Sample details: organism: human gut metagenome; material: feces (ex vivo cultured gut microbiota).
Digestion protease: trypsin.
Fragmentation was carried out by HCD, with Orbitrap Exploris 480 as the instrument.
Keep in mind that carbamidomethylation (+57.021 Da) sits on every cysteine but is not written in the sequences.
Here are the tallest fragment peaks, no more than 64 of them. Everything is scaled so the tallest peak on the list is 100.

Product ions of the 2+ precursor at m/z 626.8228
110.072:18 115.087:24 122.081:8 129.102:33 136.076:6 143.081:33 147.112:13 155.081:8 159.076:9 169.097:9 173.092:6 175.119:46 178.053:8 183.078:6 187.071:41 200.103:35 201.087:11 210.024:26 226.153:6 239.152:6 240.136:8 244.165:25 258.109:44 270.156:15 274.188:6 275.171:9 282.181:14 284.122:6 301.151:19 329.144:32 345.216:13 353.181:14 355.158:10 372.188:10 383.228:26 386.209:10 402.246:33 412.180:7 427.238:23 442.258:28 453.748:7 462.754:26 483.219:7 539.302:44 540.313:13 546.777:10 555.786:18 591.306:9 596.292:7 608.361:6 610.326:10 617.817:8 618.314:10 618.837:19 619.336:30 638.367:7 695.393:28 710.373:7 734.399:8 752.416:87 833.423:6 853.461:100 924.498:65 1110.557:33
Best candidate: AAGEATGGVHGAVR
Reliability: confident
Chemical formula: C51H85N19O18
Precursor mass error: -0.8 ppm
Cleavages seen: 12 of 13
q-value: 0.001
Measured neutral mass: 1251.631 Da
Stretches of unproven order: G11-A12
Assignments: y9 at 853.461 | y8 at 752.416 | y10 at 924.498 | y1 at 175.119 | int. AGE at 258.109 | y5 at 539.302 | int. GE at 187.071 | b3 at 200.103 | y4 at 402.246 | b2 at 143.081 | y12 at 1110.557 | b4 at 329.144 | y7 at 695.393 | y10 2+ at 462.754 | a2 at 115.087 | y9 2+ at 427.238 | a4 at 301.151 | immonium H at 110.072 | y12 2+ at 555.786 | int. EA at 201.087 | p-NH3 2+ at 618.314 | y12-H2O 2+ at 546.777 | int. TG at 159.076 | y13 2+ at 591.306 | int. AT-H2O at 155.081 | p-H2O 2+ at 617.817 | b6-H2O at 483.219 | y10-H2O 2+ at 453.748 | y6 at 638.367 | y2 at 274.188 | int. EA-H2O at 183.078 | int. AT at 173.092